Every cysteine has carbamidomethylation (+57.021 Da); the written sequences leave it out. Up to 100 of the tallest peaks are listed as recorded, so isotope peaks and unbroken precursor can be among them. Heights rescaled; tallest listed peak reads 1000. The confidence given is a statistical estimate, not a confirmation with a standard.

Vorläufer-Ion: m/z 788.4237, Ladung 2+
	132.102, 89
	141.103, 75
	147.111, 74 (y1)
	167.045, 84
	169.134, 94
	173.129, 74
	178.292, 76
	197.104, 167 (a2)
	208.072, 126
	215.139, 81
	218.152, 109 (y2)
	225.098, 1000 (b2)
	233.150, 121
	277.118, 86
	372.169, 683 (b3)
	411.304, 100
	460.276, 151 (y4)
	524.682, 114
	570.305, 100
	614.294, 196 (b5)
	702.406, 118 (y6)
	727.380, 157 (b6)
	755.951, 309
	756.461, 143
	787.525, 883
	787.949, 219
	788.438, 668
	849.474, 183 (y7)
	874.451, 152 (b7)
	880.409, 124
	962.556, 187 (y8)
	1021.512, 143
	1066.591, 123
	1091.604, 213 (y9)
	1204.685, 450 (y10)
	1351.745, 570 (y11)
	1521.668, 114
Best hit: SHFLEIFLEELAK
Estimated confidence: almost certain, 99%
Chemical formula: C75H114N16O21
Precursor error: -1.0 ppm
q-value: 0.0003
Protein: Ribosomal RNA processing protein 1 homolog A (Rrp1, P56183)
Taxon: Mus musculus
Residues whose order the peaks leave open: S1-H2, L8-E9, E10-L11

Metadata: The sample was sourced from Mus musculus. Sample conditions: strain: EGFP-SSC cell line; material: spermatogonial stem cell lysate; time: 48 h differentiation co-culture; extract: biotin-streptavidin peptide pull-down, on-bead digest. Protease: trypsin. MS/MS acquired on Orbitrap Fusion Lumos. Fragments with a clear isotope pattern were recalculated as singly charged ions.